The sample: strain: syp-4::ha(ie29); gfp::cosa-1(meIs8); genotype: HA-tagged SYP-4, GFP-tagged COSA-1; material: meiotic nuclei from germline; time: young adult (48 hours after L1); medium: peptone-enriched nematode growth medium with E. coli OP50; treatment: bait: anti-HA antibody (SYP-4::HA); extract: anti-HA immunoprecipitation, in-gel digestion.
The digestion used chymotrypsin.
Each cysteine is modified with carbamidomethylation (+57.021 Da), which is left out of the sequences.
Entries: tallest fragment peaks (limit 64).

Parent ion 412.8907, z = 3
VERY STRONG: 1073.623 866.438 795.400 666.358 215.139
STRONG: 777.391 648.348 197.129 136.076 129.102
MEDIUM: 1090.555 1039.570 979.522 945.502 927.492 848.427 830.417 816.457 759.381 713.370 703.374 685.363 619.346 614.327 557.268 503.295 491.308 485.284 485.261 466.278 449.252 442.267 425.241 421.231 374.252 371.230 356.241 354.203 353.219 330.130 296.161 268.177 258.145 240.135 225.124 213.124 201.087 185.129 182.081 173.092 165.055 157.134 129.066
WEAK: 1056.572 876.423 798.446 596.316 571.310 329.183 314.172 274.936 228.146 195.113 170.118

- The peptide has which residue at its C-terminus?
  Tyrosine [Y].

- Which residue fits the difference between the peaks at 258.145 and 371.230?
  The observed gap, 113.085, agrees with the residue mass of leucine or isoleucine (L/I), 113.084.

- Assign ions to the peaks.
  182.081 y1 +Y, 466.278 y3 +RK, 666.358 y5 +EA, 795.400 y6 +E, 866.438 y7 +A, 979.522 y8 +I, 258.145 b2 +KE, 371.230 b3 +I, 442.267 b4 +A, 571.310 b5 +E, 927.492 b8 +EAR, 449.252 y3-NH3, 648.348 y5-H2O, 777.391 y6-H2O, 848.427 y7-H2O, 1090.555 y9-H2O, 240.135 b2-H2O, 353.219 b3-H2O, 354.203 b3-NH3, 425.241 b4-NH3, 213.124 b4-NH3++, 157.134 internal-IA-CO, 173.092 internal-AE-CO, 185.129 internal-IA, 201.087 internal-AE, 228.146 internal-AR, 296.161 internal-EIA-H2O, 314.172 internal-EIA, 330.130 internal-AEE, 356.241 internal-ARK, 485.284 internal-EARK, 136.076 imm. Y

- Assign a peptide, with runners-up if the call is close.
  1. KEIAEEARKY: confident

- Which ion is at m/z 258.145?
  m/z: 258.145 | Ion: b2 | Description: the first 2 residues (KE), charge 1+

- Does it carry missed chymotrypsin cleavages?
  It has none.

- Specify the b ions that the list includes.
  b2, b3, b4, b5 and b8.